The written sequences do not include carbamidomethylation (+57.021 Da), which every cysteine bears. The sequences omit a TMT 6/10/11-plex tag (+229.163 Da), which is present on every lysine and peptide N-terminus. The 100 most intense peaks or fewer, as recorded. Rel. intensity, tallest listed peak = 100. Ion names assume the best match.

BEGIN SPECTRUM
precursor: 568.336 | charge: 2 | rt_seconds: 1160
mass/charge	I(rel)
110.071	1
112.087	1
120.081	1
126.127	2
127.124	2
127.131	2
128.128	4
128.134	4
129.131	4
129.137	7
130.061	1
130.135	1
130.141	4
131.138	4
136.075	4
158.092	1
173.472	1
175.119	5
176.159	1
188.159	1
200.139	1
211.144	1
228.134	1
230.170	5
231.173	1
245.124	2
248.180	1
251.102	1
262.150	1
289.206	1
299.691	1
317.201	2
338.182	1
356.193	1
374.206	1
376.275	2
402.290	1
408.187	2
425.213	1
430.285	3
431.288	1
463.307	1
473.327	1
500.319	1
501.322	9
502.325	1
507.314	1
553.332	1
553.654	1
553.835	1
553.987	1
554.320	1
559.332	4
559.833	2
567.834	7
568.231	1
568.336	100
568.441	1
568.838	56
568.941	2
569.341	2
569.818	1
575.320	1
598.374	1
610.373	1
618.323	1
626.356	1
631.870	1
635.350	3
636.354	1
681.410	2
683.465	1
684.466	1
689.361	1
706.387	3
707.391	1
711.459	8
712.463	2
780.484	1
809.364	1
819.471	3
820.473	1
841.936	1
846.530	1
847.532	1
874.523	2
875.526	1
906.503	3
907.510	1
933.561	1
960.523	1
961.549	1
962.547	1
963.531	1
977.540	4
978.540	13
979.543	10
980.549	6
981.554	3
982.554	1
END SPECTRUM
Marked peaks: 112.09 imm R-NH3, 126.13 reporter ion, 127.12 reporter ion, 127.13 reporter ion, 128.13 reporter ion, 128.13 reporter ion, 129.13 reporter ion, 129.14 reporter ion, 130.14 reporter ion, 130.14 reporter ion, 131.14 reporter ion, 136.08 imm Y, 158.09 y1-NH3, 175.12 y1, 211.14 internal PL, 230.17 tag ion, 231.17 tag ion iso1, 245.12 y2-NH3, 251.10 internal YS, 262.15 y2, 289.21 a1, 317.20 b1, 374.21 internal PLY, 402.29 a2, 408.19 y3-NH3, 425.21 y3, 430.29 b2, 431.29 b2 iso1, 473.33 a3, 501.32 b3, 502.33 b3 iso1, 559.33 prec-H2O(2+), 559.83 prec-H2O(2+) iso1, 568.34 prec(2+), 568.84 prec(2+) iso1, 569.34 prec(2+) iso2, 598.37 b4, 618.32 y5-NH3, 635.35 y5, 636.35 y5 iso1, 683.47 a5, 684.47 a5 iso1, 689.36 y6-NH3, 706.39 y6, 707.39 y6 iso1, 711.46 b5, 712.46 b5 iso1, 819.47 y7, 820.47 y7 iso1, 846.53 a6, 847.53 a6 iso1, 874.52 b6, 875.53 b6 iso1, 933.56 a7, 961.55 b7, 962.55 b7 iso1
Candidates:
1. SLAPLYSR [99%]
Modifications: only the fixed ones; Formula: C49[13C]4H87N12[15N]O14; Protein's organism: Chaetomium thermophilum; Observed mass: 1134.657 Da; Residues the ladder does not order: none

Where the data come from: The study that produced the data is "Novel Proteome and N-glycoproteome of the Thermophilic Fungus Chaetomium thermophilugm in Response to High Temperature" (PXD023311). Taxon: Thermochaetoides thermophila. Conditions of this sample: strain: CGMCC 3.17990; material: mycelium; medium: CCM medium; time: 3 days growth; temperature: 30, 50 and 55 °C mixed in one TMT set; fraction: 12. For digestion, trypsin was used. MS/MS on Q Exactive Plus, fragmentation by HCD.